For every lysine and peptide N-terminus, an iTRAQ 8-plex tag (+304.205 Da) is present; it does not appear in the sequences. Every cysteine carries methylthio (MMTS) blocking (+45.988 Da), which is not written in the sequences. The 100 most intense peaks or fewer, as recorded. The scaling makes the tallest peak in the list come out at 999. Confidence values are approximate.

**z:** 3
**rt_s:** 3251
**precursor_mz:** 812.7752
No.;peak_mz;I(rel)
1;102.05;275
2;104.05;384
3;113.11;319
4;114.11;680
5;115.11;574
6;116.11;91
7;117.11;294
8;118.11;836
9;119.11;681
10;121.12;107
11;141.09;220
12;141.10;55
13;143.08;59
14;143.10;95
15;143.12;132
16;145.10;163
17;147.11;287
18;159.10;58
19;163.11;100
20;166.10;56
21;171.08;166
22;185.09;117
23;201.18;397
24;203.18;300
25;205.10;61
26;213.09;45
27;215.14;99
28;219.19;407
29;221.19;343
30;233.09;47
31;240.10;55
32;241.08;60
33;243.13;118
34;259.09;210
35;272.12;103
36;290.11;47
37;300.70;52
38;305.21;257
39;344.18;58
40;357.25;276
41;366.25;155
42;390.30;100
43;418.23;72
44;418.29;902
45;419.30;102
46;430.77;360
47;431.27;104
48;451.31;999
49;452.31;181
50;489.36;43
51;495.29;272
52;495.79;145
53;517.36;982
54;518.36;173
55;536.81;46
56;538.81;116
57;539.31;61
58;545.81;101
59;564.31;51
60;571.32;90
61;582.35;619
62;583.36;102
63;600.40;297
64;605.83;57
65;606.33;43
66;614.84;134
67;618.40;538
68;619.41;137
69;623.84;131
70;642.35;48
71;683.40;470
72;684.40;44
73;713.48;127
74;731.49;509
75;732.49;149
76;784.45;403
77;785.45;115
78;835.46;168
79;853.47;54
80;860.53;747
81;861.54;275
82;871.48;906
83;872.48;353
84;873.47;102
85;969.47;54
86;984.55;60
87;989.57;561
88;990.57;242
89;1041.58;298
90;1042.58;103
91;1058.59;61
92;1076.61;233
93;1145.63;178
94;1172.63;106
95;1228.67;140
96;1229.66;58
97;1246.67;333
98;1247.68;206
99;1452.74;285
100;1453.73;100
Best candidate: LVTLEESSTMGISTTMK, very strong
Elemental formula: C90[13C]14H182N24[15N]2O35S2
Calculated mass: 2435.3113 Da
Precursor mass error: -3.1 ppm
Neutral mass: 2435.304 Da
Marked peaks: 102.05 (immonium E) | 104.05 (immonium M) | 113.11 (tag reporter) | 114.11 (tag reporter) | 115.11 (tag reporter) | 116.11 (tag reporter) | 117.11 (tag reporter) | 118.11 (tag reporter) | 119.11 (tag reporter) | 121.12 (tag reporter) | 205.10 (internal-TM-CO) | 215.14 (internal-TL) | 233.09 (internal-TM) | 241.08 (internal-EE-H2O) | 243.13 (internal-LE) | 259.09 (internal-EE) | 290.11 (internal-TMG) | 344.18 (internal-TLE) | 390.30 (a1) | 418.29 (b1) | 419.30 (b1 M+1) | 451.31 (y1) | 452.31 (y1 M+1) | 489.36 (a2) | 517.36 (b2) | 518.36 (b2 M+1) | 582.35 (y2) | 583.36 (y2 M+1) | 600.40 (b3-H2O) | 618.40 (b3) | 619.41 (b3 M+1) | 683.40 (y3) | 684.40 (y3 M+1) | 713.48 (b4-H2O) | 731.49 (b4) | 732.49 (b4 M+1) | 784.45 (y4) | 785.45 (y4 M+1) | 853.47 (y5-H2O) | 860.53 (b5) | 861.54 (b5 M+1) | 871.48 (y5) | 872.48 (y5 M+1) | 989.57 (b6) | 990.57 (b6 M+1) | 1041.58 (y7) | 1058.59 (b7-H2O) | 1076.61 (b7) | 1145.63 (b8-H2O) | 1172.63 (y8) | 1246.67 (b9-H2O) | 1247.68 (b9-H2O M+1) | 1452.74 (b11)

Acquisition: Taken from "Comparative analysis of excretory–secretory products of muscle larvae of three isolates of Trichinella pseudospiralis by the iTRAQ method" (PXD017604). This one is from Trichinella pseudospiralis. Sample details: material: excretory-secretory products of muscle larvae; time: muscle larva stage; isolates mixed: USA, Australia, Russia (2 channels each). Digestion: trypsin. Run on Q Exactive.